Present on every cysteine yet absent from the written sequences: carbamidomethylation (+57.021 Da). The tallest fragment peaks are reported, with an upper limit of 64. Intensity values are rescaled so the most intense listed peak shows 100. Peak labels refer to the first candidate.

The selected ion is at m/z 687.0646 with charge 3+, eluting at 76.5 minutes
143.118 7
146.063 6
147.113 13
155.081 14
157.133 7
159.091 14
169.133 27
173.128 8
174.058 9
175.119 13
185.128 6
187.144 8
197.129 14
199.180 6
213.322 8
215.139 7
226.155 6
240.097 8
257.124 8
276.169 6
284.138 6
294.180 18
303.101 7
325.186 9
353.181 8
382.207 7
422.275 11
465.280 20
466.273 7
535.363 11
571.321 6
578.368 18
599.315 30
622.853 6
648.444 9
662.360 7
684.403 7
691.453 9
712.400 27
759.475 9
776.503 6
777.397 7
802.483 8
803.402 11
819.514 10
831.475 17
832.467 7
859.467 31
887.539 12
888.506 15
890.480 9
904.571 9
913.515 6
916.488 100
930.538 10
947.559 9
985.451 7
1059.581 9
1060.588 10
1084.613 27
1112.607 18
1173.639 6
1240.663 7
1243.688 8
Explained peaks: y_1 at 147.11, GP internal at 155.08, a_2 at 157.13, PV-CO internal at 169.13, b_2 at 185.13, PV internal at 197.13, QQ internal at 257.12, y_2-H2O at 276.17, y_2 at 294.18, PVQ internal at 325.19, GPVQ internal at 382.21, y_3 at 465.28, a_5 at 571.32, y_4 at 578.37, b_5 at 599.32, a_6 at 684.40, y_5 at 691.45, b_6 at 712.40, y_6-NH3 at 802.48, y_6 at 819.51, a_7 at 831.48, b_7 at 859.47, b_8 at 916.49, y_7-NH3 at 930.54, y_7 at 947.56, a_10 at 1084.61, b_10 at 1112.61, b_11 at 1240.66
Putative peptide: IAREEIFGPVQQIIK(+43.01)FK
How sure: probable
Mods: carbamylation on K15 | Calculated monoisotopic mass: 2058.1626 Da | Error: +4.5 ppm | Intensity explained: 61% | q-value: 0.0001

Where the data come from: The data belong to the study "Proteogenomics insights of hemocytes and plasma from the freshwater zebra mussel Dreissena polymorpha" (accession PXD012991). Species: Dreissena polymorpha. Peptides were produced with trypsin as the protease. Analysis was carried out on Q Exactive.